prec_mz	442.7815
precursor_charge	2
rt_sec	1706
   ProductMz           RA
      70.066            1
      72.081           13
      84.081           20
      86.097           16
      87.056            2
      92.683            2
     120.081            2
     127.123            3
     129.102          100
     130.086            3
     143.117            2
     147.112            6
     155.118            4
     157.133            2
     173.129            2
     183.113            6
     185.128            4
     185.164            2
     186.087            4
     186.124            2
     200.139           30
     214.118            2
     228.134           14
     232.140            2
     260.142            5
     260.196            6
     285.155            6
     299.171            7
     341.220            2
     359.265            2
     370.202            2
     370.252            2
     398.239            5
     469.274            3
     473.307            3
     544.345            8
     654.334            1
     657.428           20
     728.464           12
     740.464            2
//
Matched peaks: {"y1": 147.112, "y2": 260.196, "y3": 359.265, "y4": 473.307, "y5": 544.345, "y6": 657.428, "y7": 728.464, "b2": 228.134, "b3": 341.220, "y1-NH3": 130.086, "a1": 129.102, "a2": 200.139, "internal AI-CO": 157.133, "internal AI": 185.128, "internal AN": 186.087, "internal NV-CO": 186.124, "internal NV": 214.118, "internal ANV": 285.155, "internal IAN": 299.171, "internal IANV": 398.239, "imm. V": 72.081, "imm. K-NH3": 84.081, "imm. L/I": 86.097, "imm. N": 87.056}
Possible sequences:
1. (cam)-VAIANVLK (85%)
Mods: carbamidomethylation on the N-terminus | Monoisotopic mass: 883.5491 Da | Error: -0.7 ppm | Bonds covered: 7 of 7 | Measured neutral mass: 883.548 Da | Order not shown by the fragments: none

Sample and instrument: Recorded for this sample: method: data-dependent acquisition. Enzymatic digestion was performed using trypsin. Peptides were fragmented with HCD.